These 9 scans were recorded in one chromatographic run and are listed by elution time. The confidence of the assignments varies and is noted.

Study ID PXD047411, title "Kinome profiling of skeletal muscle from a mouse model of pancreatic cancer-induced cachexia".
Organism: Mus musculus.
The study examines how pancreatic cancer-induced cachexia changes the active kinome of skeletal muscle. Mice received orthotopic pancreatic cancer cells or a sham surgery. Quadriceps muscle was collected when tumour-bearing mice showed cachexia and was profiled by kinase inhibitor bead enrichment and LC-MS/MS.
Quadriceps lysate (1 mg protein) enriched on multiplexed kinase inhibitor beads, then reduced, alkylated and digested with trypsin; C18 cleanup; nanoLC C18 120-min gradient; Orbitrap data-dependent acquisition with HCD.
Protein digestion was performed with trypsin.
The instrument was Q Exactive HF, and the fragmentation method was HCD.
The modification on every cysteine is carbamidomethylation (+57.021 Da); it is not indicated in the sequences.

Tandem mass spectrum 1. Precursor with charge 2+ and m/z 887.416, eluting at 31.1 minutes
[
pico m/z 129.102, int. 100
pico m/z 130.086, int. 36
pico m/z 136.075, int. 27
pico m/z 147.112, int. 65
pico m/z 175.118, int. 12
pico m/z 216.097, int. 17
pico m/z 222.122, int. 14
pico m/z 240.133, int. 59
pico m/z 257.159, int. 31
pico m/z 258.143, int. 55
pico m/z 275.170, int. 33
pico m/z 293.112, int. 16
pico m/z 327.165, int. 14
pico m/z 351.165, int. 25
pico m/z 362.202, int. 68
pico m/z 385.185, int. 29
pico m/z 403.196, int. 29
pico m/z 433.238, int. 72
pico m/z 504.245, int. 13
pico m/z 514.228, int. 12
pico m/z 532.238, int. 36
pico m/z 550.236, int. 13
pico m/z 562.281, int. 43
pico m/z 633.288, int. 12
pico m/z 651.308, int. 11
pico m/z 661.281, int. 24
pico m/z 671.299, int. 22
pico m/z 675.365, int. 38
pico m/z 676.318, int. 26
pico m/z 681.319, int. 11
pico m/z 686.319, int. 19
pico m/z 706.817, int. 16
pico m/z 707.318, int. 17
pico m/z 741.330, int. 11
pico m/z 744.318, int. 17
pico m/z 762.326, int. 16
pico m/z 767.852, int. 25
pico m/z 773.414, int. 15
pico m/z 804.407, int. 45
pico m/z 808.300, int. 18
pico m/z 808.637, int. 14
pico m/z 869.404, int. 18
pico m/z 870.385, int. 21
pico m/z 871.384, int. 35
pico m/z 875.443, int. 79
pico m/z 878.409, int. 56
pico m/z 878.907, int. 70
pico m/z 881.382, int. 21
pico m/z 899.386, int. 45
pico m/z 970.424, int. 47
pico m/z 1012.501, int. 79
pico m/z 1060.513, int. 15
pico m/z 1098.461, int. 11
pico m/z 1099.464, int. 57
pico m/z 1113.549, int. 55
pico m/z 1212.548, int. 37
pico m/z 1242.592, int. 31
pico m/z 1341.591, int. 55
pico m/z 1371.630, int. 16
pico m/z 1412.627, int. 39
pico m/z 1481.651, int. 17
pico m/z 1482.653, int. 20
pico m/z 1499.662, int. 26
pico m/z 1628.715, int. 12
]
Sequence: [-17.0265]-QKYEETHAELEASQK
Assignment confidence: confident, 99%
Calculated monoisotopic mass: 1772.8217 Da; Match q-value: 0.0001
Identified fragments: y1+ 147.11; y2+ 275.17; y3+ 362.20; y4+ 433.24; y5+ 562.28; y6+ 675.37; y7+ 804.41; y8+ 875.44; y9+ 1012.50; y10+ 1113.55; y11+ 1242.59; y12+ 1371.63; y12++ 686.32; y13++ 767.85; b2+ 240.13; b3+ 403.20; b4+ 532.24; b5+ 661.28; b6+ 762.33; b7+ 899.39; b8+ 970.42; b9+ 1099.46; b9++ 550.24; b10+ 1212.55; b11+ 1341.59; b11++ 671.30; b12+ 1412.63; b12++ 706.82; b13+ 1499.66; y1-H2O+ 129.10; y1-NH3+ 130.09; y2-H2O+ 257.16; y2-NH3+ 258.14; b2-H2O+ 222.12; b3-H2O+ 385.19; b4-H2O+ 514.23; b6-H2O+ 744.32; b7-H2O+ 881.38; b13-H2O+ 1481.65; b13-H2O++ 741.33; a4+ 504.25; a5+ 633.29; precursor-H2O++ 878.41; precursor-NH3++ 878.91; internal SQ 216.10; internal YE 293.11; imm(Y) 136.08; b12++ 13C 707.32; b13-H2O+ 13C 1482.65

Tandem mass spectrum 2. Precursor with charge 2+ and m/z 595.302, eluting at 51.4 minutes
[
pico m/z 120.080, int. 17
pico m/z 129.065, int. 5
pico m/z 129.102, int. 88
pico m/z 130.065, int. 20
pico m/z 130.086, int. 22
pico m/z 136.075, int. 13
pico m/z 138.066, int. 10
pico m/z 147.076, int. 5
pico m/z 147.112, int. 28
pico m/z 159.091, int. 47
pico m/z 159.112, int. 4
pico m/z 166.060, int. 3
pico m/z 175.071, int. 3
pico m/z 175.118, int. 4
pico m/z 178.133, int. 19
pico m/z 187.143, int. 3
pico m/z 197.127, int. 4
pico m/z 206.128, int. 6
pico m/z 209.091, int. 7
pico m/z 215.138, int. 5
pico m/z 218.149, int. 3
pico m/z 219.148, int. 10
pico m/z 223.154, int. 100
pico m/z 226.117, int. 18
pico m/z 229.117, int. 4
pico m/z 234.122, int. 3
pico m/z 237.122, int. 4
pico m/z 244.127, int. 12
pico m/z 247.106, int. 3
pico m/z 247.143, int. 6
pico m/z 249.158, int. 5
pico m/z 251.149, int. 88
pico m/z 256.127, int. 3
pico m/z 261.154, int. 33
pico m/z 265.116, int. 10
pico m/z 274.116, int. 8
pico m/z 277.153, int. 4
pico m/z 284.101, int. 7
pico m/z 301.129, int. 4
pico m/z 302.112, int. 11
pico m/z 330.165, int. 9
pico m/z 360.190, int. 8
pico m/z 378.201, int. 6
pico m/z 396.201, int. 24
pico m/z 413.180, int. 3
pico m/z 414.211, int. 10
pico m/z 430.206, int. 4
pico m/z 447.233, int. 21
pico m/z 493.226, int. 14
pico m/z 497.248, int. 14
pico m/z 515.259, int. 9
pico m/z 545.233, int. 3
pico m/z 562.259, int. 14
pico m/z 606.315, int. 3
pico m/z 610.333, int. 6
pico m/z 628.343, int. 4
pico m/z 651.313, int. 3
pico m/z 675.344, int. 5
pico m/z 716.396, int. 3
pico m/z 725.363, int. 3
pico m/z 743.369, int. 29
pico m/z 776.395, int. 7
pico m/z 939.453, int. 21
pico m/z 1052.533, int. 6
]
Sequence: HLYTIDWNK
Assignment confidence: confident, 99%
Calculated monoisotopic mass: 1188.5928 Da; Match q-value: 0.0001; Protein: Nebulin (Neb, A0A571BF58)
Identified fragments: y1+ 147.11; y2+ 261.15; y3+ 447.23; y4+ 562.26; y5+ 675.34; y6+ 776.40; y7+ 939.45; y8+ 1052.53; b2+ 251.15; b3+ 414.21; b4+ 515.26; b5+ 628.34; b6+ 743.37; y1-H2O+ 129.10; y1-NH3+ 130.09; y2-NH3+ 244.13; y3-NH3+ 430.21; y4-NH3+ 545.23; b3-H2O+ 396.20; b4-H2O+ 497.25; b5-H2O+ 610.33; b6-H2O+ 725.36; a2+ 223.15; internal TI-CO 187.14; internal TI-H2O 197.13; internal TI 215.14; internal ID 229.12; internal YT-CO 237.12; internal YT-H2O 247.11; internal LY-CO 249.16; internal YT 265.12; internal DW-CO 274.12; internal LY 277.15; internal WN 301.13; internal DW 302.11; internal TID 330.17; internal LYT-H2O 360.19; internal LYT 378.20; internal YTID 493.23; imm(Y) 136.08; imm(W) 159.09

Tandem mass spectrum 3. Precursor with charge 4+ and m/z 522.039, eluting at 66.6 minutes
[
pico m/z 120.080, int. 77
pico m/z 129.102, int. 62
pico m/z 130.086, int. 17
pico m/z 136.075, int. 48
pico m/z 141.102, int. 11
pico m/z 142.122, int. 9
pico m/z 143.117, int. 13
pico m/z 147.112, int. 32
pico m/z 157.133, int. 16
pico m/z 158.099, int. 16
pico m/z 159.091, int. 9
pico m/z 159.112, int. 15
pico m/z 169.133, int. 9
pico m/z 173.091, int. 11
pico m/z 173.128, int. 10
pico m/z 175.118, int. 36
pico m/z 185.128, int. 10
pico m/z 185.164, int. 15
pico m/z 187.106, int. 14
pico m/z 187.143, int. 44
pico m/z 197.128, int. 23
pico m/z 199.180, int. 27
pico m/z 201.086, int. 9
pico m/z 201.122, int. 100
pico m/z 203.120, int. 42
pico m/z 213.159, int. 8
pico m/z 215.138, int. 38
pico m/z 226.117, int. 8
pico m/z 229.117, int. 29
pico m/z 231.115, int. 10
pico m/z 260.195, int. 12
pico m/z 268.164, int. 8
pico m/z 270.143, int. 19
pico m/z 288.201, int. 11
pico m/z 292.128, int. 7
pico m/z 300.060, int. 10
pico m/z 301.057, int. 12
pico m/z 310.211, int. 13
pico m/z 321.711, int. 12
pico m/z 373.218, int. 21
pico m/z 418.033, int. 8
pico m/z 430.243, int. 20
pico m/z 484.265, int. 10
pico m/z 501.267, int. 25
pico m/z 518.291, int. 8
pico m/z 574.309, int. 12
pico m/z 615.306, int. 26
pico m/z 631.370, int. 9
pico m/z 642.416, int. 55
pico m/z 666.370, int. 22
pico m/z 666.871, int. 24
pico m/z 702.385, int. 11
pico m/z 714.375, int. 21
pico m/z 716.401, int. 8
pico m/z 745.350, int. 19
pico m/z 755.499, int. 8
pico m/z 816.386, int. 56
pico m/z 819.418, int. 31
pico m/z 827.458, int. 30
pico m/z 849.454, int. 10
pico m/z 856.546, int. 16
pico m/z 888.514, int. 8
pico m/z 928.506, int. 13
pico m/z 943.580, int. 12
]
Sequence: SGFLMRKVAVFFSNKPTR
Assignment confidence: tentative, 50%
Other contenders: other, tentative, 50%
Identified fragments: y1+ 175.12; y3+ 373.22; y6+ 702.39; y7+ 849.45; b3+ 292.13; imm(F) 120.08

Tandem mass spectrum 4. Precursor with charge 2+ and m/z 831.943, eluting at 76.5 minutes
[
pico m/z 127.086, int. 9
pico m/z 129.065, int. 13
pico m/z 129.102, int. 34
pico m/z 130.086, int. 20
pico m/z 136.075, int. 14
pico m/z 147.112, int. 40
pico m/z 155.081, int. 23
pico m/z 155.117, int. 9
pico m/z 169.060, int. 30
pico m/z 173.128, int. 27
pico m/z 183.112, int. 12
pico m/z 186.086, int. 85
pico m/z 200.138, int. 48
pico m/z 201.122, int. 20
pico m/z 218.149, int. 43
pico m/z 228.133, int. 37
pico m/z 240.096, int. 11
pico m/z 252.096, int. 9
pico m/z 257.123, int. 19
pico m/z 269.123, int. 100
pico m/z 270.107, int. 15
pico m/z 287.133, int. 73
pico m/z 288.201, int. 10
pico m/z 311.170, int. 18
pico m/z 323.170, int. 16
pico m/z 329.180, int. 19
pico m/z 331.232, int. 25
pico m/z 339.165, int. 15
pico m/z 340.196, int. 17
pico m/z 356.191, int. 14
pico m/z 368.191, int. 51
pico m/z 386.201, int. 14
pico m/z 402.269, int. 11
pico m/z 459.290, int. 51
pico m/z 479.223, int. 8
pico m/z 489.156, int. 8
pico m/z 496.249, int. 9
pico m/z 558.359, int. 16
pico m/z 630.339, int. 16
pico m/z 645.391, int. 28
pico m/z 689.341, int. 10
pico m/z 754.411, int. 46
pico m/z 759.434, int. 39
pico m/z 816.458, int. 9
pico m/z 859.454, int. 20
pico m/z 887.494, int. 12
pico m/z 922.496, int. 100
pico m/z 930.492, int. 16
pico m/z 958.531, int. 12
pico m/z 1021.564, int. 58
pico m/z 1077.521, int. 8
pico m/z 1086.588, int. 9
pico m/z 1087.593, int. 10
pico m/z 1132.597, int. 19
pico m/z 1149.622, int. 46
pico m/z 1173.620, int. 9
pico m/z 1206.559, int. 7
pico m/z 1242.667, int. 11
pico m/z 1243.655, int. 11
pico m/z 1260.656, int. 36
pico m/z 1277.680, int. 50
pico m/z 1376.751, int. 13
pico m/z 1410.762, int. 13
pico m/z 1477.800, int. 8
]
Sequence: GQTVQQVYNSVGALAK
Assignment confidence: confident, 99%
Calculated monoisotopic mass: 1661.8737 Da; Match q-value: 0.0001
Identified fragments: y1+ 147.11; y2+ 218.15; y3+ 331.23; y4+ 402.27; y5+ 459.29; y6+ 558.36; y7+ 645.39; y8+ 759.43; y9+ 922.50; y10+ 1021.56; y11+ 1149.62; y12+ 1277.68; y13+ 1376.75; y14+ 1477.80; b2+ 186.09; b3+ 287.13; b4+ 386.20; y1-H2O+ 129.10; y1-NH3+ 130.09; y2-H2O+ 200.14; y2-NH3+ 201.12; y11-NH3+ 1132.60; y12-NH3+ 1260.66; y12-H2O++ 630.34; b2-NH3+ 169.06; b3-H2O+ 269.12; b3-NH3+ 270.11; b4-H2O+ 368.19; b5-H2O+ 496.25; internal GA 129.07; internal VQ 228.13; internal QQ 257.12; internal QTV-H2O 311.17; internal QTV 329.18; internal VQQ 356.19; imm(Y) 136.08

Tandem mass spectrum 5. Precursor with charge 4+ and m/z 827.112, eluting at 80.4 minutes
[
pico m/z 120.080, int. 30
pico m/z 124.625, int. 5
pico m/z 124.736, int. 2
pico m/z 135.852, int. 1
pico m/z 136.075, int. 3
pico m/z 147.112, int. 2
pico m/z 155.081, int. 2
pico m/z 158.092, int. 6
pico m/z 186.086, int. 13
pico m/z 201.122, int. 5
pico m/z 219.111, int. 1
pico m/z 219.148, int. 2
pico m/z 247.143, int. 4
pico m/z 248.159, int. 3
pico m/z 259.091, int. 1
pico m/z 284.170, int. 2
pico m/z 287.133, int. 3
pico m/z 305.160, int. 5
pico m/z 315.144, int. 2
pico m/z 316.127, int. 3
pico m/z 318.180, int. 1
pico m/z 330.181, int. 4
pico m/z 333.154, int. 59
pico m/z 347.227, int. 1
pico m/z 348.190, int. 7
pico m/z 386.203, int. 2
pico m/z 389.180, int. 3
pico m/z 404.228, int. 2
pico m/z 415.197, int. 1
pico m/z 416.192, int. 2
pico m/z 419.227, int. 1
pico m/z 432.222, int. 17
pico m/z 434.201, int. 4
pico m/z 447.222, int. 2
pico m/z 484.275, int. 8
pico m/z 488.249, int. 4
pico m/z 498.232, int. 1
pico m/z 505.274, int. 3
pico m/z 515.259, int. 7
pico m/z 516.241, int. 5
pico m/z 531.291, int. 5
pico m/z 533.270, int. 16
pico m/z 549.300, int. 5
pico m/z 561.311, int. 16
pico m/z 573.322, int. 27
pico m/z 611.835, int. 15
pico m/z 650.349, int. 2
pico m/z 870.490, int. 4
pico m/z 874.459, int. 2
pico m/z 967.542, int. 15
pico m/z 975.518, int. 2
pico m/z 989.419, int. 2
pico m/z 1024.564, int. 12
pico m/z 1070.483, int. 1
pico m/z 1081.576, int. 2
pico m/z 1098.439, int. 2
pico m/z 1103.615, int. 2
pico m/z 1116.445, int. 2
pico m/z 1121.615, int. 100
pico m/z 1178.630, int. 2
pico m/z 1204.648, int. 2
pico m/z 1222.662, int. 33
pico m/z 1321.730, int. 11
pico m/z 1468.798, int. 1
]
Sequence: EEVEAHEEYIVEEEEEYVHEEEYVHK
Assignment confidence: tentative, 60%
Other contenders: other, tentative, 40%
Identified fragments: y1+ 147.11; y2+ 284.17; y8+ 1070.48; y15++ 989.42; b2+ 259.09; b9+ 1116.45; b9-H2O+ 1098.44; imm(Y) 136.08
Likely also present: NAFVTPGPPSIPEVTK/2 at m/z 827.44, with b2+ 186.09; y2+ 248.16; b3+ 333.15; y3+ 347.23; b4+ 432.22; b5+ 533.27; y5+ 573.32; y8+ 870.49; y9+ 967.54; y10+ 1024.56; y11+ 1121.62; y12+ 1222.66; y13+ 1321.73; y14+ 1468.80

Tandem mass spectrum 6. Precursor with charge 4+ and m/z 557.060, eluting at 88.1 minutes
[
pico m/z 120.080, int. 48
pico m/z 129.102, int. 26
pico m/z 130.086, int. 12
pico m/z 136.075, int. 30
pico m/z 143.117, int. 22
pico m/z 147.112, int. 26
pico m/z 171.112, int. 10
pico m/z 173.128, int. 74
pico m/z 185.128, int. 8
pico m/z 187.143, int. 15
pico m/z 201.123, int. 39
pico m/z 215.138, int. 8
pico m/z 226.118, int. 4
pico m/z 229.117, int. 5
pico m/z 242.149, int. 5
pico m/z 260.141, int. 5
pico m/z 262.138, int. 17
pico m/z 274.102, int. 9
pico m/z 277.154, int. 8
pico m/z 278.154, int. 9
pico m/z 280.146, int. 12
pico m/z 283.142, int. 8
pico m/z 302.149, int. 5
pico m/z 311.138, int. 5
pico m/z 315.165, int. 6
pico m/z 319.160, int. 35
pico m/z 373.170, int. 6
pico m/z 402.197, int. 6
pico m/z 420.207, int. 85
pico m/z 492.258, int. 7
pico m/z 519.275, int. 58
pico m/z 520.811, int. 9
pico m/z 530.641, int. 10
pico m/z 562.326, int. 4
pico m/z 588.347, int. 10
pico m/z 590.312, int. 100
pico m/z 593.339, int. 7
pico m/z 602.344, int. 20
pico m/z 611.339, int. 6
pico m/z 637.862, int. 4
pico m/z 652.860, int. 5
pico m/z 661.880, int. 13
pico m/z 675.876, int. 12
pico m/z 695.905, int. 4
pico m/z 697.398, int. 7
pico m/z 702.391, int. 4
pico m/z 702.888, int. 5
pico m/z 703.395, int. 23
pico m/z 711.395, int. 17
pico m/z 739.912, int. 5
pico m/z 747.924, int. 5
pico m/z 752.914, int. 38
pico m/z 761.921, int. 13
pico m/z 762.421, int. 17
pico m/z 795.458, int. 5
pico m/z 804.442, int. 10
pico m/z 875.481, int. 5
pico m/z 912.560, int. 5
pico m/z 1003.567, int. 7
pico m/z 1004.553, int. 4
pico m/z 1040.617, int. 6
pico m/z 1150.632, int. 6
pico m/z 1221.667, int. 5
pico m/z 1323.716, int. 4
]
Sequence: TVNTKRVIQYFATIAVTGDK
Assignment confidence: confident, 99%
Calculated monoisotopic mass: 2224.2216 Da; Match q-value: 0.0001
Identified fragments: y1+ 147.11; y2+ 262.14; y3+ 319.16; y4+ 420.21; y5+ 519.28; y5++ 260.14; y6+ 590.31; y7+ 703.40; y8+ 804.44; y9+ 875.48; b2+ 201.12; b3+ 315.17; b8+ 912.56; b9+ 1040.62; b9++ 520.81; b10++ 602.34; b11++ 675.88; b12++ 711.40; b13++ 761.92; y1-H2O+ 129.10; y1-NH3+ 130.09; y4-H2O+ 402.20; b10-H2O++ 593.34; b12-H2O++ 702.39; b12-NH3++ 702.89; b13-H2O++ 752.91; a2+ 173.13; internal AV-CO 143.12; internal AV 171.11; internal IA 185.13; internal TI-CO 187.14; internal TI 215.14; internal IQ 242.15; internal TGD 274.10; internal YF-CO 283.14; internal YF 311.14; internal VTGD 373.17; imm(F) 120.08; imm(Y) 136.08; b13++ 13C 762.42

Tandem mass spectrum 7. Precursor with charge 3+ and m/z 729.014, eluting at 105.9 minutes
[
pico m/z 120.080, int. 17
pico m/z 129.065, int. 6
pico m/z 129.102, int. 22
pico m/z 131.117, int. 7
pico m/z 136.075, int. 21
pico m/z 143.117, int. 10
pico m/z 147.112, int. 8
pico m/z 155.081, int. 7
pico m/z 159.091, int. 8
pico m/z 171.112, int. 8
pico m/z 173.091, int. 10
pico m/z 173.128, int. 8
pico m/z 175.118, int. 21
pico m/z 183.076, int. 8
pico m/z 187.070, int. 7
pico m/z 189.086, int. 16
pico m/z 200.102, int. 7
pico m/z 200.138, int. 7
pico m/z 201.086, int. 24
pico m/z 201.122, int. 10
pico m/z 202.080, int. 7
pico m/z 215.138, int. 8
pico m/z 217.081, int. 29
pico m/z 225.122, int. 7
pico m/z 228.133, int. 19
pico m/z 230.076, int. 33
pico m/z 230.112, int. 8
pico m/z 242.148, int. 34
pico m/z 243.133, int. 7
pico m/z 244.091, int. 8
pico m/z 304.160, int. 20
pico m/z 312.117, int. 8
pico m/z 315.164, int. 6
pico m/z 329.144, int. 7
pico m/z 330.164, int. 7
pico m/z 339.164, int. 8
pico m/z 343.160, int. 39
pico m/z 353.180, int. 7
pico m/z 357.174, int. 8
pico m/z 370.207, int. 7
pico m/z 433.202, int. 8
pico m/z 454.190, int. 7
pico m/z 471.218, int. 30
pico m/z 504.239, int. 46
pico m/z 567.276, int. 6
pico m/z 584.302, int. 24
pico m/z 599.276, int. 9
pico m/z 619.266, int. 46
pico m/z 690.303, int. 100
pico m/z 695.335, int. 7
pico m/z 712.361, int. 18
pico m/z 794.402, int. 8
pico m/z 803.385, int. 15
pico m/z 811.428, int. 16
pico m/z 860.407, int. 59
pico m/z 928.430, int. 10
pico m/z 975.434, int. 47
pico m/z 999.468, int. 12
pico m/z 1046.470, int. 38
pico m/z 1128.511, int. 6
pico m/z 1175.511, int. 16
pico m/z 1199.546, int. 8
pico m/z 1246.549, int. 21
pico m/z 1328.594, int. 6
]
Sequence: NDLQLQVQAEADGLADAEER
Assignment confidence: confident, 99%
Calculated monoisotopic mass: 2184.0295 Da; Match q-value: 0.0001; Protein: Myosin-4 (Myh4, Q5SX39)
Identified fragments: y1+ 175.12; y2+ 304.16; y3+ 433.20; y4+ 504.24; y5+ 619.27; y6+ 690.30; y7+ 803.39; y8+ 860.41; y9+ 975.43; y10+ 1046.47; y11+ 1175.51; y12+ 1246.55; b2+ 230.08; b3+ 343.16; b4+ 471.22; b5+ 584.30; b6+ 712.36; b7+ 811.43; b4-NH3+ 454.19; b5-NH3+ 567.28; b6-NH3+ 695.34; b7-NH3+ 794.40; a2+ 202.08; a3+ 315.16; internal GL-CO 143.12; internal GL 171.11; internal AE-CO 173.09; internal AE-H2O 183.08; internal AD 187.07; internal QA 200.10; internal QV-CO 200.14; internal AE 201.09; internal QV 228.13; internal LQ 242.15; internal ADG 244.09; internal QAE 329.14; internal DLQ 357.17; internal QLQ 370.21

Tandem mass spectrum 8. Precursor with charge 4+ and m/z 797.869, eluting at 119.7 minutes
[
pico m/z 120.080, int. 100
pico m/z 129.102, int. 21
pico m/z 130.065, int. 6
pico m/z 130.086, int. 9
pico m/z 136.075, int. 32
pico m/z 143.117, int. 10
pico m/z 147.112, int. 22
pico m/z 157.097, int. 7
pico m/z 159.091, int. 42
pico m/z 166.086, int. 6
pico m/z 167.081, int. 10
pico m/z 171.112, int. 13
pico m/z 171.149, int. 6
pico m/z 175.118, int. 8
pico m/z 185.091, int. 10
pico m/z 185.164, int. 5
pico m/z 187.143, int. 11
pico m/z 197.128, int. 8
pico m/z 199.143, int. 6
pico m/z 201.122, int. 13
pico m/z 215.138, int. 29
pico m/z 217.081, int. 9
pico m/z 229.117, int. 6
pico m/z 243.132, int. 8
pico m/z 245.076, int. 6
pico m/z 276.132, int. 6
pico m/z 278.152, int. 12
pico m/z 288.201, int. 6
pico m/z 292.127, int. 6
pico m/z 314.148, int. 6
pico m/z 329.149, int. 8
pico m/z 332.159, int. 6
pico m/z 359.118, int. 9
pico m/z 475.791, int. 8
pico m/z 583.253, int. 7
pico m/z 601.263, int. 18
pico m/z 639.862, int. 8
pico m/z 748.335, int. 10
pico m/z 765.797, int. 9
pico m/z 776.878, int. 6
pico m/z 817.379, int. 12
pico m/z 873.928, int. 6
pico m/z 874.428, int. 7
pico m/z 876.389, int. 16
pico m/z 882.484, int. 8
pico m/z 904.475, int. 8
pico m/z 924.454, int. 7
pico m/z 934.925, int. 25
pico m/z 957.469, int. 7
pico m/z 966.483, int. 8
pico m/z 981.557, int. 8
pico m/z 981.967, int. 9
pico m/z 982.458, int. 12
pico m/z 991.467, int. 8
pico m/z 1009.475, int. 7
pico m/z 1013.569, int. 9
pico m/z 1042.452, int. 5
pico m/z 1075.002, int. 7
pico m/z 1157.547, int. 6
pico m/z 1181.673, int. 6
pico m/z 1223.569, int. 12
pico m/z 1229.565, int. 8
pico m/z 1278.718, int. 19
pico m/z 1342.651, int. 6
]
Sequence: CPETLFQPSFIGMESAGIHETTYNSIMK
Assignment confidence: fairly confident, 90%
Calculated monoisotopic mass: 3187.4664 Da; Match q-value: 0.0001
Identified fragments: y1+ 147.11; y2+ 278.15; y8+ 957.47; y10+ 1223.57; y17++ 934.93; y18++ 991.47; b5+ 601.26; b6+ 748.34; b7+ 876.39; y1-H2O+ 129.10; y1-NH3+ 130.09; y18-H2O++ 982.46; b5-H2O+ 583.25; internal IG-CO 143.12; internal PS-CO 157.10; internal PS-H2O 167.08; internal IG 171.11; internal PS 185.09; internal TL-CO 187.14; internal TL-H2O 197.13; internal SI 201.12; internal TL 215.14; internal ES 217.08; internal FQ 276.13; internal PSF-H2O 314.15; internal PSF 332.16; imm(F) 120.08; imm(Y) 136.08

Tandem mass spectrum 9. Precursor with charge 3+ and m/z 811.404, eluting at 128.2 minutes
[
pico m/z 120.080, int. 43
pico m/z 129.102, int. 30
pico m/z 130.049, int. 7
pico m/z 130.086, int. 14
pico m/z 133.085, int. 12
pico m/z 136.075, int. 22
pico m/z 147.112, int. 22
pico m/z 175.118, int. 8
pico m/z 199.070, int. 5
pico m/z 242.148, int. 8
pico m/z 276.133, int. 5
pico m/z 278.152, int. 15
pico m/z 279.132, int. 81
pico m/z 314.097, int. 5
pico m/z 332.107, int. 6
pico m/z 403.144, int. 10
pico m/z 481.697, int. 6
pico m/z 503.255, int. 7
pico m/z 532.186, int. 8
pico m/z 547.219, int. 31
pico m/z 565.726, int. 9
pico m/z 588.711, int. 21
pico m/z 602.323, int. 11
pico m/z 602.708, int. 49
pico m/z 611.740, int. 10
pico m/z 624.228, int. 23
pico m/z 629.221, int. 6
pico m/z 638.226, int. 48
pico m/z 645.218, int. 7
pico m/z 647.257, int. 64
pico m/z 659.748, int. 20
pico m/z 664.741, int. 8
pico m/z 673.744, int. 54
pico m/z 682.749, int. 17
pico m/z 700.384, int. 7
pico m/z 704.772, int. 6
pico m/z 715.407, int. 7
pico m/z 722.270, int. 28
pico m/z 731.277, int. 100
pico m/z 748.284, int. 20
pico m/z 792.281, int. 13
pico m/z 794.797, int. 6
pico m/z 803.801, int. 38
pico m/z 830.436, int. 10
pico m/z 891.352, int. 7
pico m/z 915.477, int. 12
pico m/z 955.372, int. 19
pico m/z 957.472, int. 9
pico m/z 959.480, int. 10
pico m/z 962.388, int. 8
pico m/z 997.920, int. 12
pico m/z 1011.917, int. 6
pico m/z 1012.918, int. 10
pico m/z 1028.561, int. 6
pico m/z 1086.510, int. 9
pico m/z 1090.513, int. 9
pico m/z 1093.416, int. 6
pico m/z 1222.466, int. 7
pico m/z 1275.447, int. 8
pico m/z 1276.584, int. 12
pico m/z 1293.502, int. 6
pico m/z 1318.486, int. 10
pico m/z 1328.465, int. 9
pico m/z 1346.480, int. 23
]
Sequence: KLETDISQIQGEMEDIVQEAR
Assignment confidence: fairly confident, 90%
Calculated monoisotopic mass: 2431.1901 Da; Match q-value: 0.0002
Identified fragments: y1+ 175.12; y4+ 503.26; y5+ 602.32; y6+ 715.41; y7+ 830.44; y8+ 959.48; y9+ 1090.51; y11+ 1276.58; b6+ 700.38; b8+ 915.48; b9+ 1028.56